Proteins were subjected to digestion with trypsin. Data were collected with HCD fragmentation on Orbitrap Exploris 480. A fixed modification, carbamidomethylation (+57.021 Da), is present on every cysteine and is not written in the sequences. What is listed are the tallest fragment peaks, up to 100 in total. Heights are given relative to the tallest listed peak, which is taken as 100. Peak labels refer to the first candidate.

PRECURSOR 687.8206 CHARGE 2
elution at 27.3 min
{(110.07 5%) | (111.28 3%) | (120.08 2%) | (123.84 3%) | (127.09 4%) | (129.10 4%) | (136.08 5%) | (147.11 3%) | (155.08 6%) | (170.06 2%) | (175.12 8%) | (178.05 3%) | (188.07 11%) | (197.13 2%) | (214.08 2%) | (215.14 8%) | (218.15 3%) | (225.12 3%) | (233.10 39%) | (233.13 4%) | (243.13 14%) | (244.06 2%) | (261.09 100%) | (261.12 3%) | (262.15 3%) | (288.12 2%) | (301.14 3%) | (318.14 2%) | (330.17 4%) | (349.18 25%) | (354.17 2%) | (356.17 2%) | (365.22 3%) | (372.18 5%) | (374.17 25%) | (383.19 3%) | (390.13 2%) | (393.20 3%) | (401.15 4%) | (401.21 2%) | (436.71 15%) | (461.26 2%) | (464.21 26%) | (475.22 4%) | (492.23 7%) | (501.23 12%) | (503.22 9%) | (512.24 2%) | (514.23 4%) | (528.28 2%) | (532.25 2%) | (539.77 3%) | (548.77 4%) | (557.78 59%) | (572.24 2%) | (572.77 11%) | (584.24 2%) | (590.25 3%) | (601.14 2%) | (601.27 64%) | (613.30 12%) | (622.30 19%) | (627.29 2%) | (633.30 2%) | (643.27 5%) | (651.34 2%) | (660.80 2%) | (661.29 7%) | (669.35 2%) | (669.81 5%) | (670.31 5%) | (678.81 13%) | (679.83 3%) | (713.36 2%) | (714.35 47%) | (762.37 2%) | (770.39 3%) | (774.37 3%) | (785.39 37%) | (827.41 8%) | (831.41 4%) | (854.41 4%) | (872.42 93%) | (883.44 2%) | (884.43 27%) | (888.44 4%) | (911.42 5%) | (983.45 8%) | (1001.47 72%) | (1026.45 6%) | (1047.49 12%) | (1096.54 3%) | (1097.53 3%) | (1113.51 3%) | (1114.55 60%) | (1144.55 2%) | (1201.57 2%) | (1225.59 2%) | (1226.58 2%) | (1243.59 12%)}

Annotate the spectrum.
110.07 imm(H), 175.12 y1, 215.14 int. EL-CO, 225.12 int. EL-H2O, 233.10 a2, 243.13 int. EL, 261.09 b2, 262.15 y2, 288.12 int. ESA, 330.17 int. LES, 349.18 y3, 354.17 int. ELE-H2O, 356.17 b3-H2O, 372.18 int. ELE, 374.17 b3, 393.20 y7++, 401.21 int. LESA, 436.71 y8++, 464.21 y4, 475.22 a4, 492.23 y9-H2O++, 501.23 y9++, 503.22 b4, 548.77 y10-H2O++, 557.78 y10++, 572.24 b5-H2O, 584.24 y5-NH3, 590.25 b5, 601.27 y5, 613.30 y11-H2O++, 622.30 y11++, 643.27 b6-H2O, 661.29 b6, 678.81 prec-H2O++, 714.35 y6, 774.37 b7, 785.39 y7, 854.41 y8-H2O, 872.42 y8, 883.44 a8, 911.42 b8, 983.45 y9-H2O, 1001.47 y9, 1026.45 b9, 1096.54 y10-H2O, 1097.53 y10-NH3, 1114.55 y10, 1225.59 y11-H2O, 1226.58 y11-NH3, 1243.59 y11

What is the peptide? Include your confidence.
MELESALHDSSR
Conf.: secure

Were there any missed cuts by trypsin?
The peptide contains none.

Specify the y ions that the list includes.
y1, y2, y3, y4, y5, y6, y7, y8, y9, y10 and y11.

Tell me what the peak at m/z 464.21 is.
m/z 464.21: y4, the last 4 residues (DSSR), charge 1+.